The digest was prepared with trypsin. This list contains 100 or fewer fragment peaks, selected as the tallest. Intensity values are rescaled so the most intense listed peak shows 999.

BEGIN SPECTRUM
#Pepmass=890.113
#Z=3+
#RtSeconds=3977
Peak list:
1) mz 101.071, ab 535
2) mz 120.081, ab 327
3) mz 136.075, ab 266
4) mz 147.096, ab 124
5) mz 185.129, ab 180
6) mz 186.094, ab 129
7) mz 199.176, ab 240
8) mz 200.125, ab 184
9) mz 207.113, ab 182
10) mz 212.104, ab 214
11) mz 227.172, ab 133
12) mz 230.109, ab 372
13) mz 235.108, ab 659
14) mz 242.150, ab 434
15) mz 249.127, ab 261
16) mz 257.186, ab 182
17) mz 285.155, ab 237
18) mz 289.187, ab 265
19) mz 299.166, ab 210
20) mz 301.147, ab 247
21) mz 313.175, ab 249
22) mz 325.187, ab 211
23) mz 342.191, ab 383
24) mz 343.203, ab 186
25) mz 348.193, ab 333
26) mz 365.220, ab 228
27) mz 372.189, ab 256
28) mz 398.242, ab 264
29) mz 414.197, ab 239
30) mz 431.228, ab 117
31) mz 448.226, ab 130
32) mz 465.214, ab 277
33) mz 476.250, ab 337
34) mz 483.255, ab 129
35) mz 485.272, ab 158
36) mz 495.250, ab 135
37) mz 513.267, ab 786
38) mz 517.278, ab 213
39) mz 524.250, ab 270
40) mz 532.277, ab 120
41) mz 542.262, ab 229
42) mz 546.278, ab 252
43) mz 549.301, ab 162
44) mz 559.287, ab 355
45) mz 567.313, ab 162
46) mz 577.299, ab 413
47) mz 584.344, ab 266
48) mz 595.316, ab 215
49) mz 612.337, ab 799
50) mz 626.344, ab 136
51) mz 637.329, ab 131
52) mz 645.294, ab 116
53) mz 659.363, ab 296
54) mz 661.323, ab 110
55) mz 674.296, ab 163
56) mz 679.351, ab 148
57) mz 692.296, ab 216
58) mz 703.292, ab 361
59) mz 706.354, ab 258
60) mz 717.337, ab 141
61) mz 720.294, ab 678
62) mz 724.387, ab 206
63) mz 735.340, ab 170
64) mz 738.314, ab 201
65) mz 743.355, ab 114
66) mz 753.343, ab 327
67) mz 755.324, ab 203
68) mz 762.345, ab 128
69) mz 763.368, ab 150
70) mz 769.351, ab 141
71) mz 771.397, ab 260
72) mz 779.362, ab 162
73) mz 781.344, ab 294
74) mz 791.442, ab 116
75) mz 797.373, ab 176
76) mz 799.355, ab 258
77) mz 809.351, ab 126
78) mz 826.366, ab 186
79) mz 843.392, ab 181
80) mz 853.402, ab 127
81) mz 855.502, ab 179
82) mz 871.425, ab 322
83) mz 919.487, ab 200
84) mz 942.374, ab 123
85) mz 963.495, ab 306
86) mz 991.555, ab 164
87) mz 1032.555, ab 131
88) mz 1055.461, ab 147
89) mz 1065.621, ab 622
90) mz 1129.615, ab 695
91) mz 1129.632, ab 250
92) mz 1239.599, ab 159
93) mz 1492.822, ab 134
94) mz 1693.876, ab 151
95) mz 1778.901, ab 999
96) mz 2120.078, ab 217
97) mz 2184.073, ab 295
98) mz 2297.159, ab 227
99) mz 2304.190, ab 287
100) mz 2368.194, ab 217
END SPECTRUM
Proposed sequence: TAQAINDFNHGEQLPLM(ox)ILANWR
Conf.: 0.90
Lower-ranked matches: -
Modified residues: oxidation on M17 | Matched intensity: 22% | Backbone bonds with an ion: 9 of 22 | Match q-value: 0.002 | Neutral mass: 2667.317 Da | Order not fixed by the main ion series: T1-Q3, N6-N9, H10-L14, M17-I18, A20-R23
What each peak is: 546.278: y4 | 659.363: y5 | 919.487: y7 | 1032.555: y8 | 1129.615: y9 | 1693.876: y14 | 2184.073: y18 | 2297.159: y19 | 2368.194: y20 | 301.147: b3 | 372.189: b4 | 485.272: b5 | 1065.621: y9-CH4SO | 1492.822: y13-CH4SO | 2120.078: y18-CH4SO | 2304.190: y20-CH4SO | 1239.599: y21-H2O++ | 843.392: b8-H2O | 101.071: immonium Q | 120.081: immonium F